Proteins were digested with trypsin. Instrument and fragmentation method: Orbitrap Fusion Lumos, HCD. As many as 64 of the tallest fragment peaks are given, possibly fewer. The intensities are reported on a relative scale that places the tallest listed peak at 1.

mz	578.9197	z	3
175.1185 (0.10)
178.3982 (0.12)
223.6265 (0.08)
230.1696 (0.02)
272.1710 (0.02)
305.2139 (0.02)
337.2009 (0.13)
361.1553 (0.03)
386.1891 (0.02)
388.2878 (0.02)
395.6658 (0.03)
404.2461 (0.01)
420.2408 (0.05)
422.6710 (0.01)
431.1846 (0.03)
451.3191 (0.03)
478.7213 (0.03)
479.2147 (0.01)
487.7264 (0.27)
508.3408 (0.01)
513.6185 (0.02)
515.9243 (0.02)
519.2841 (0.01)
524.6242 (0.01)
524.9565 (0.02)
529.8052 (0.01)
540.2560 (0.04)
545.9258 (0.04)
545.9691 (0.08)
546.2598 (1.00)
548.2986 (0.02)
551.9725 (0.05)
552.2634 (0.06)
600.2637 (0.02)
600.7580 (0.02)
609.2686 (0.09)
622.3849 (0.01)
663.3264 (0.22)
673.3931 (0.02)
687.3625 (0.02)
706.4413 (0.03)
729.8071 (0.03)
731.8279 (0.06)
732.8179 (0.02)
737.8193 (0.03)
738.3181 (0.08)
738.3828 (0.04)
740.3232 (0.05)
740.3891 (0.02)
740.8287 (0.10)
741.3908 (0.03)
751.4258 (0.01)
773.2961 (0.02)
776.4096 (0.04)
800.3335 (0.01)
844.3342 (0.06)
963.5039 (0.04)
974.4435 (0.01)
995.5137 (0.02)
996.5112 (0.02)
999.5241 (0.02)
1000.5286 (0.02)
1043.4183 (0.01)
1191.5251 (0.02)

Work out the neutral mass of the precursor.
1733.737 Da, found by subtracting 1.00728 from the m/z and multiplying the difference by 3.

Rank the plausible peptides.
#1 (+304.21)-DQDLAS(+79.97)C(+57.02)DRDR (confidence 0.99)

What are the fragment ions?
175.12 is y1; 223.63 is y3(2+); 305.21 is cleaved tag; 361.16 is y5(2+); 395.67 is y6-H3PO4(2+); 420.24 is b1; 431.18 is y7-H3PO4(2+); 487.73 is y8-H3PO4(2+); 546.26 is precursor-H3PO4(3+); 548.30 is b2; 609.27 is y10-H3PO4(2+); 663.33 is b3; 731.83 is b10-H3PO4(2+); 776.41 is b4; 974.44 is y8-H3PO4; 1191.53 is b8-H3PO4

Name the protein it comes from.
Putative RNA-binding protein Luc7-like 2 (LUC7L2, Q9Y383), residues 342 to 352.

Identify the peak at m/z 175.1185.
Ion: y1. m/z: 175.1185. Corresponds to the last residue (R), charge 1+.

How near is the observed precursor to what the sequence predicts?
Using the theoretical m/z of 578.9194, one obtains an error of +0.5 ppm.

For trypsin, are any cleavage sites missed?
Missed sites: 1, after R9.